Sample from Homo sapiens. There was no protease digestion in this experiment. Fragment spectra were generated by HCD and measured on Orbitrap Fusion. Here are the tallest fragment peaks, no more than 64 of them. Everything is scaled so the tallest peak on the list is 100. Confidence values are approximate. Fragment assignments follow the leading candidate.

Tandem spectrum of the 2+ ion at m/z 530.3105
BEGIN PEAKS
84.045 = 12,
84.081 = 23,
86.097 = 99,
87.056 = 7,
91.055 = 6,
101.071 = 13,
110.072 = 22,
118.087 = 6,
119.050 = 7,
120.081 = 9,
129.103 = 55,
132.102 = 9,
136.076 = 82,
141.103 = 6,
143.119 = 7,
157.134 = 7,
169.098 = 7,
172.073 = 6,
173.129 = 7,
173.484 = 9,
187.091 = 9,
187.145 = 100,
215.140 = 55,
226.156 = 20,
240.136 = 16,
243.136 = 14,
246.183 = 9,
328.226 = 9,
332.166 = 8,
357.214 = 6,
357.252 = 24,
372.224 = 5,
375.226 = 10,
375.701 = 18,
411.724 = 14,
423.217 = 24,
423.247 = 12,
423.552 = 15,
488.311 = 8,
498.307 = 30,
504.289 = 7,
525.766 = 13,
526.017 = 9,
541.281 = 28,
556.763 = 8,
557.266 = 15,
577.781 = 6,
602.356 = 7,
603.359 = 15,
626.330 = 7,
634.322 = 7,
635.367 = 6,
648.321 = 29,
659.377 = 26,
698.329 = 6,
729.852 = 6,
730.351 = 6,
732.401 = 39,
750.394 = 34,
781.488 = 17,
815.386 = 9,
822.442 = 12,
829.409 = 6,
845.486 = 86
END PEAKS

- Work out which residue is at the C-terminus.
  The residue is leucine or isoleucine (L/I).

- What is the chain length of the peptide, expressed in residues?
  9 residues in total.

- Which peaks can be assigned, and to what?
  * 84.045 = imm(E-H2O)
* 84.081 = imm(K-NH3)
* 86.097 = imm(L/I)
* 132.102 = y(1)
* 187.145 = a(2)
* 215.140 = b(2)
* 328.226 = b(3)
* 357.252 = y(3)
* 423.247 = y(7) 2+
* 504.289 = y(4)
* 603.359 = y(5)
* 732.401 = y(6)
* 781.488 = y(7)-CH4SO
* 845.486 = y(7)

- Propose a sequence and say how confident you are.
  1. TLIEVM(+15.99)PKI (very strong)

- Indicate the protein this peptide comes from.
  Cytoplasmic FMR1-interacting protein 2 (CYFIP2, Q96F07), residues 975 to 983.